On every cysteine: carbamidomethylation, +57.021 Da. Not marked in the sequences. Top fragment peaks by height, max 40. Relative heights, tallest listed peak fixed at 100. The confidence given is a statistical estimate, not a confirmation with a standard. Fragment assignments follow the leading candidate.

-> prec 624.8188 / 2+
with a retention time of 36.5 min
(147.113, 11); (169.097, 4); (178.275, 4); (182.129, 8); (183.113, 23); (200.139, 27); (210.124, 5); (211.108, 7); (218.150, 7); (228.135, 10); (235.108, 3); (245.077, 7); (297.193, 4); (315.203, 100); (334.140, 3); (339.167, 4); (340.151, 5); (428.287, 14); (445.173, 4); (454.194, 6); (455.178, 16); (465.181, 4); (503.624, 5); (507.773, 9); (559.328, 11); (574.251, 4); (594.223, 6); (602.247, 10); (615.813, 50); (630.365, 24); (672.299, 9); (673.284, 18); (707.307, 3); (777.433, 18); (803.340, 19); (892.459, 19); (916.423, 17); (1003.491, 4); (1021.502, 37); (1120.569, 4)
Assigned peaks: y1 at 147.113; internal PA at 169.097; a2 at 200.139; b2-H2O at 210.124; b2-NH3 at 211.108; y2 at 218.150; b2 at 228.135; internal ED at 245.077; y3-H2O at 297.193; y3 at 315.203; internal DFA at 334.140; b3-H2O at 339.167; b3-NH3 at 340.151; y4 at 428.287; b4-H2O at 454.194; b4-NH3 at 455.178; internal DFAM at 465.181; y5 at 559.328; b5-NH3 at 602.247; prec-H2O++ at 615.813; y6 at 630.365; b6-H2O at 672.299; b6-NH3 at 673.284; y7 at 777.433; b7-H2O at 803.340; y8 at 892.459; b8-H2O at 916.423; y9-H2O at 1003.491; y9 at 1021.502; y10 at 1120.569
Assignment: QVEDFAMIPAK
Conf.: 0.99
Modified residues: none
Elemental formula: C56H89N13O17S
Monoisotopic mass: 1247.6220 Da
Backbone bonds with an ion: 10 of 10
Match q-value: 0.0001
Precursor neutral mass: 1247.623 Da

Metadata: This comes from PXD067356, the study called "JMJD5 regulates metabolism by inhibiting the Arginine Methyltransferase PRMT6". The study's record names Homo sapiens and Mus musculus. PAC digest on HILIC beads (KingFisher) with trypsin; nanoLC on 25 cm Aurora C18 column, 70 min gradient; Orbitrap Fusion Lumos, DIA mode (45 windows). Experimental condition: genotype: JMJD5 wild type. enzyme=trypsin. Acquired on Orbitrap Fusion Lumos with HCD.